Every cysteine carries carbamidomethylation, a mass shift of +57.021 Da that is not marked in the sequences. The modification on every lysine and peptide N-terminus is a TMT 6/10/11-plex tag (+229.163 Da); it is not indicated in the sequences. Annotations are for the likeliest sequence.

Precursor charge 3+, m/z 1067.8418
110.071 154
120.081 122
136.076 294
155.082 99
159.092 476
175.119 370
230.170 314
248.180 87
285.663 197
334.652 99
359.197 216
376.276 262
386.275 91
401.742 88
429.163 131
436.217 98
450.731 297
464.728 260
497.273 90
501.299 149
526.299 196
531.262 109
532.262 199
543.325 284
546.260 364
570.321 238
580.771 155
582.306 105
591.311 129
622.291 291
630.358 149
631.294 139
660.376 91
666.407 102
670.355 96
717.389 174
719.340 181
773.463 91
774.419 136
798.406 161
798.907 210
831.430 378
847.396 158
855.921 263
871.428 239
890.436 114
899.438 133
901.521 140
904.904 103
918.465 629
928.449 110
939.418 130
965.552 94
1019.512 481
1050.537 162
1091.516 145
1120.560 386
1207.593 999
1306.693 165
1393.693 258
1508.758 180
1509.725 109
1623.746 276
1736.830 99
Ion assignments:
m/z 175.119: y(1) +R
m/z 543.325: y(5)
m/z 630.358: y(6) +S
m/z 717.389: y(7) +S
m/z 359.197: y(7)^2
m/z 831.430: y(9) +GG
m/z 918.465: y(10) +S
m/z 1019.512: y(11) +T
m/z 1120.560: y(12) +T
m/z 1207.593: y(13) +S
m/z 1393.693: y(15) +SV
m/z 1623.746: y(17) +DD
m/z 1736.830: y(18) +L
m/z 386.275: b(1) +R
m/z 501.299: b(2) +D
m/z 334.652: b(3)^2 +S[Phospho]
m/z 928.449: b(5) +FL
m/z 464.728: b(5)^2
m/z 1091.516: b(6) +Y
m/z 546.260: b(6)^2
m/z 847.396: b(11)^2
m/z 904.904: b(12)^2 +D
m/z 526.299: y(5)-NH3
m/z 450.731: y(10)-H2O^2
m/z 570.321: b(3)-H3PO4
m/z 285.663: b(3)-H3PO4^2
m/z 497.273: b(6)-H3PO4^2
m/z 580.771: b(7)-H2O^2
m/z 591.311: b(8)-H3PO4^2
m/z 631.294: b(8)-H2O^2
m/z 798.406: b(11)-H3PO4^2
m/z 855.921: b(12)-H3PO4^2
m/z 899.438: b(13)-H3PO4^2
m/z 939.418: b(13)-H2O^2
m/z 155.082: int. PG
m/z 120.081: imm. F
m/z 136.076: imm. Y
m/z 159.092: imm. W
m/z 230.170: intact tag
m/z 798.907: b(11)-H3PO4^2 13C
Candidate sequences:
1. RDS[Phospho]FLYSTWLDDSVSTTSGGSSPGLTR | 99%
PTMs: phosphorylation on S3 | Precursor mass error: +5.3 ppm | Explained intensity: 74% | Source protein: Rap1 GTPase-activating protein (Rap1gap, A0A8I5ZN32) | Organism: Rattus norvegicus

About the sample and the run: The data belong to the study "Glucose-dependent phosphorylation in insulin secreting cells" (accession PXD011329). The sample under study is from Rattus norvegicus. Sample conditions: strain: INS-1E; material: cell lysate; medium: Krebs-Ringer bicarbonate HEPES buffer; extract: TiO2 phosphopeptide-enriched; multiplexed conditions: high glucose 16.7 mM and low glucose 2.5 mM at 5, 30 and 60 min. The protein sample was treated with trypsin for digestion. The measurements were made on LTQ Orbitrap Elite.